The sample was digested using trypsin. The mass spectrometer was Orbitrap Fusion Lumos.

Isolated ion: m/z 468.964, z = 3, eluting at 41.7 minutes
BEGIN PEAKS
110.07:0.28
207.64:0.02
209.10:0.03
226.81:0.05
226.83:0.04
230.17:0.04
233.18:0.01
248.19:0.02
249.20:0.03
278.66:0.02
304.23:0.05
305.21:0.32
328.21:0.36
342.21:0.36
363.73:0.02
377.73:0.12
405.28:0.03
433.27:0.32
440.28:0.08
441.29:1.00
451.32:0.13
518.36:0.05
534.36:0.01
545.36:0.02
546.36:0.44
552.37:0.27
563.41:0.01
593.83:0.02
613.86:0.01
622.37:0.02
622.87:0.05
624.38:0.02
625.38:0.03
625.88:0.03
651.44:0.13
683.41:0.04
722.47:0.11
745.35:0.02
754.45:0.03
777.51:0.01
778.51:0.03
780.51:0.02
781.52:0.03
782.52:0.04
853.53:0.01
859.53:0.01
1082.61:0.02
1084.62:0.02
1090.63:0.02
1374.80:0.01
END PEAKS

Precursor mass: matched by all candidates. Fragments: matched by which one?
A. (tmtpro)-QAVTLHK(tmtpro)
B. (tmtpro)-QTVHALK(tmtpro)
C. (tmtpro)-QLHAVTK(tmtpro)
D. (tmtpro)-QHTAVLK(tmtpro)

Answer: C
A count of matched b and y ions gives 2 for A, 2 for B, 12 for C and 2 for D.

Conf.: 0.99
Annotated peaks: 451.32 [y(1)], 552.37 [y(2)], 651.44 [y(3)], 722.47 [y(4)], 859.53 [y(5)], 433.27 [b(1)], 546.36 [b(2)], 683.41 [b(3)], 342.21 [b(3)++], 754.45 [b(4)], 377.73 [b(4)++], 853.53 [b(5)], 534.36 [y(2)-H2O], 405.28 [a(1)], 518.36 [a(2)], 209.10 [int HA], 110.07 [immonium H], 305.21 [whole tag]